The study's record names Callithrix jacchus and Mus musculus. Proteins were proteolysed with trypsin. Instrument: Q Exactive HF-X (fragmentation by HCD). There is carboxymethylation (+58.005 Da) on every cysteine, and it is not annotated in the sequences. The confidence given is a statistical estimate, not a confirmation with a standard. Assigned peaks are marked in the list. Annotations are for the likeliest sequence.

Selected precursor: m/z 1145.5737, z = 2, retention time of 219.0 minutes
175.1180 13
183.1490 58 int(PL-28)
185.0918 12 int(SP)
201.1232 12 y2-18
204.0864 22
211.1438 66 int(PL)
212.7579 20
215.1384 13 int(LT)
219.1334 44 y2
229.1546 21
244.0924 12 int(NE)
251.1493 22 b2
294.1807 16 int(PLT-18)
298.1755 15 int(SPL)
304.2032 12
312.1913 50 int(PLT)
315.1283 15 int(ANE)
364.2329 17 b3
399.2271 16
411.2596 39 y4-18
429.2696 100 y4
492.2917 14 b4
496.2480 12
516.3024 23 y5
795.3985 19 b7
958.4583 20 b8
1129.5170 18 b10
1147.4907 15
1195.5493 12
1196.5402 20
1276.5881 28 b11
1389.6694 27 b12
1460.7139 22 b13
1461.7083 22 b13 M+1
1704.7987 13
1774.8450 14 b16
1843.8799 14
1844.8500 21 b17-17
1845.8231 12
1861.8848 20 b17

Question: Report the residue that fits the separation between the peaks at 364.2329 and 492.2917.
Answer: The separation is 128.0588, consistent with glutamine (Q) at residue mass 128.0586.

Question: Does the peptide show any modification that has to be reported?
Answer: No modifications to list.

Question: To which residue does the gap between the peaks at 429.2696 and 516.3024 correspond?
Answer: The peaks are 87.0328 apart, matching serine (S) with residue mass 87.0320.

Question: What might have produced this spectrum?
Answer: LHLQSTDYGNFLANEASPLTV, 99%